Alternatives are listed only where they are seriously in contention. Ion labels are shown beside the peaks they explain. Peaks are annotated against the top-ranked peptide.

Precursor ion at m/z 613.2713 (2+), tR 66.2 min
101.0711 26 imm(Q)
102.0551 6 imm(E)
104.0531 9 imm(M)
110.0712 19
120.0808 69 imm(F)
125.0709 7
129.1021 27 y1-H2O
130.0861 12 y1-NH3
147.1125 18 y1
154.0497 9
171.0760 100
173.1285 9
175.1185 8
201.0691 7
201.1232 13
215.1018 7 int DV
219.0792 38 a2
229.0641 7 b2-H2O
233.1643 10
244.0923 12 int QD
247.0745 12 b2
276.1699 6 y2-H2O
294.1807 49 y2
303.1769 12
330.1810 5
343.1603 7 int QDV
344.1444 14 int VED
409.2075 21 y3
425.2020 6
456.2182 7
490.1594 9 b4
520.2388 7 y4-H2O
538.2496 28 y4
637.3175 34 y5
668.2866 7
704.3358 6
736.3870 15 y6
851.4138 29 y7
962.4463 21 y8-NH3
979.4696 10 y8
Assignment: [+27.9949]-SMQDVVEDFK
ID confidence: favoured
Lower-ranked matches: S[+27.9949]MQDVVEDFK, outside chance
The doubt is over which residue is modified.

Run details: Sample from Mus musculus. Sample details: strain: Fh1fl/fl cell line; material: cells; genotype: wild type (Fh1 floxed); time: 48 hours culture; extract: RIME immunoprecipitation, on-bead tryptic digest. Protease for the digest: trypsin. Spectra were acquired by HCD fragmentation; the instrument was Q Exactive HF.